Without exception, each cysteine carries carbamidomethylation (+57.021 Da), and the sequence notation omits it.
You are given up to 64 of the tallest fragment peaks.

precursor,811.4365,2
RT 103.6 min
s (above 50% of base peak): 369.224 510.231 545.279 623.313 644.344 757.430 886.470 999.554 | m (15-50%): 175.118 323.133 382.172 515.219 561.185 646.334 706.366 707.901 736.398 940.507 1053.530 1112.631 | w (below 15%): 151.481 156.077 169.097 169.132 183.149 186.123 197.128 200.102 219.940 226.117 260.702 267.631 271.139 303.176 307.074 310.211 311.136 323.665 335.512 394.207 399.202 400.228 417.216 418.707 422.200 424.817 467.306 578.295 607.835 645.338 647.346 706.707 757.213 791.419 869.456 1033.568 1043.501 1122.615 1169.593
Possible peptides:
1. [Gln->pyro-Glu]-QAAQQLLEIVQNQR - 0.99
Mods: cyclisation to pyroglutamate on the N-terminus | Chemical formula: C69H116N22O23 | Neutral mass: 1620.858 Da | Order not shown by the fragments: Q1-Q4
Peak annotations:
y1 175.118
y2 303.176
y3 417.216
y4 545.279
y5 644.344
y6 757.430
y7 886.470
y8 999.554
y9 1112.631
b4 382.172
b5 510.231
b6 623.313
b7 736.398
a3 226.117
internal AQ 200.102
internal AAQ 271.139

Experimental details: Sample species: Homo sapiens. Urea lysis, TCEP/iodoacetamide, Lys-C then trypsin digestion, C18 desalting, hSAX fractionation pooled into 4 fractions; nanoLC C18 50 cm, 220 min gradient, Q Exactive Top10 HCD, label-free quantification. The sample: strain: NB4; material: cells; medium: RPMI-1640; method: label-free nanoLC-MS/MS, Q Exactive, Top10 HCD. Fragmentation used: HCD.